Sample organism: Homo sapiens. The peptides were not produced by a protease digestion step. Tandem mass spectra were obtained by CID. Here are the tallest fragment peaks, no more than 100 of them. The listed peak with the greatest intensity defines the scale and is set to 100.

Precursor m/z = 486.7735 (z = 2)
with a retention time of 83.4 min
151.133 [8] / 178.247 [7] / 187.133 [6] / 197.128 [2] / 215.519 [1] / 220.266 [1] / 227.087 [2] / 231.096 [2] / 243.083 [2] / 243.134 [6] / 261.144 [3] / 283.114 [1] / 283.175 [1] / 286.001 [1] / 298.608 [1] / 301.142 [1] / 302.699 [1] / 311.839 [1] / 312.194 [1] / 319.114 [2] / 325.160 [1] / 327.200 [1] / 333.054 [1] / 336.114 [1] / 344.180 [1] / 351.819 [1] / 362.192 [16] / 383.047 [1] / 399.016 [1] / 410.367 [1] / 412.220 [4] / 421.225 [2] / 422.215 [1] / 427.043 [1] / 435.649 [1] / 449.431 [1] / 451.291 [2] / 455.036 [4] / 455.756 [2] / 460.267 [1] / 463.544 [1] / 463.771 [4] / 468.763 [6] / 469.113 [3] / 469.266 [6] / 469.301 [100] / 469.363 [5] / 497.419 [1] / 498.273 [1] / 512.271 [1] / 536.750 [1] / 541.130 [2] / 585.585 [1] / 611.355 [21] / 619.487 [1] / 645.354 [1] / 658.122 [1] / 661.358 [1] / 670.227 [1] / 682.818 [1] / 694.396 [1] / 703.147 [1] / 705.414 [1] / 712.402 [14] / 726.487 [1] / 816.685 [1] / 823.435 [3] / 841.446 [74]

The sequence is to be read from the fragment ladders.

The precursor at m/z 486.7735 with charge 2+ has a neutral mass of 971.532 Da.

y ions read from the C-terminal end; the starting point is water plus a proton (19.018):
y2 261.144: +242.126 = a gap that may be E + L/I, or K + N (this step gives no order)
y3 362.192: +101.048 = T
y5 661.358: +299.166 = a gap that may be L/I + W (this step gives no order)
From the last y ion to the intact peptide (MH+): 311.18 = a stretch of undetermined residues

b ladder, read from the N-terminal end, beginning with a proton (1.007):
b ion 312.194: +311.187 = a stretch of undetermined residues
b ion 498.273: +186.079 = W
b ion 611.355: +113.082 = L/I
b ion 712.402: +101.047 = T
b ion 841.446: +129.044 = E
MH+ - H2O - last b ion: 113.08 = L/I

So far the sequence reads {311.187}WLTEL, with masses in place of the unread parts. Each L may be isoleucine.

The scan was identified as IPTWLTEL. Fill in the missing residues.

Gap 311.187 -> IPT (311.185)
Calculated mass 971.533 Da; observed 971.532 Da.

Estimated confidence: very strong
Matched peaks: 231.096 internal-TE, 243.134 y2-H2O, 261.144 y2, 312.194 b3, 344.180 y3-H2O, 362.192 y3, 498.273 b4, 611.355 b5, 661.358 y5, 694.396 b6-H2O, 712.402 b6, 823.435 b7-H2O, 841.446 b7